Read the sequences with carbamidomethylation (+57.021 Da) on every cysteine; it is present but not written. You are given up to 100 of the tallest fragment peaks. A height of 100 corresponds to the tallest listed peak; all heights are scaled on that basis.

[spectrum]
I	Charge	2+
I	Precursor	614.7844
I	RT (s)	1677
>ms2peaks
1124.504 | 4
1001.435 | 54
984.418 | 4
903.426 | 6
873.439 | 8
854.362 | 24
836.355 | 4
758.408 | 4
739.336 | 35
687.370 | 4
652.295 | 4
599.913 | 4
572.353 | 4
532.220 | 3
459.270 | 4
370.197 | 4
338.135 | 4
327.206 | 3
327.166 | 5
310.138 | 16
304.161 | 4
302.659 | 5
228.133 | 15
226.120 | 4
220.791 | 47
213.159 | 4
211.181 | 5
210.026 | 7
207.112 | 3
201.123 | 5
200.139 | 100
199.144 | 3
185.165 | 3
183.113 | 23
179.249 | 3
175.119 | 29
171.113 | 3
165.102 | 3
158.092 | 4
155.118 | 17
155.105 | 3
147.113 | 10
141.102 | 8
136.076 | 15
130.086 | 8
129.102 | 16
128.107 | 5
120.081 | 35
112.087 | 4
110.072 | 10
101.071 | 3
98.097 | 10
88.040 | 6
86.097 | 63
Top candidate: NIFDSSNFER (prob. 99%)
Modifications: none
Calculated monoisotopic mass: 1227.5520 Da
Precursor error: +1.8 ppm
Matched intensity: 55%
Backbone bonds with an ion: 5 of 9
Taxon: Plasmodium falciparum
Ion assignments: 175.119 is y1, 304.161 is y2, 739.336 is y6, 854.362 is y7, 1001.435 is y8, 228.133 is b2, 158.092 is y1-NH3, 836.355 is y7-H2O, 200.139 is a2, 86.097 is L/I immonium, 88.040 is D immonium, 112.087 is R-NH3 immonium, 120.081 is F immonium

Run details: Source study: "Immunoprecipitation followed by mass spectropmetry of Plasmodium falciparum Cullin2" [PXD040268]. Source organism: Plasmodium falciparum 3D7. Recorded for this sample: material: asexual blood-stage parasites (saponin-isolated); genotype: PfCullin-2-cDDHA knock-in (HA-tagged); treatment: bait PfCullin-2-HA; extract: anti-HA immunoprecipitate. The proteins had been digested by trypsin. Run on Q Exactive HF, fragmented with HCD.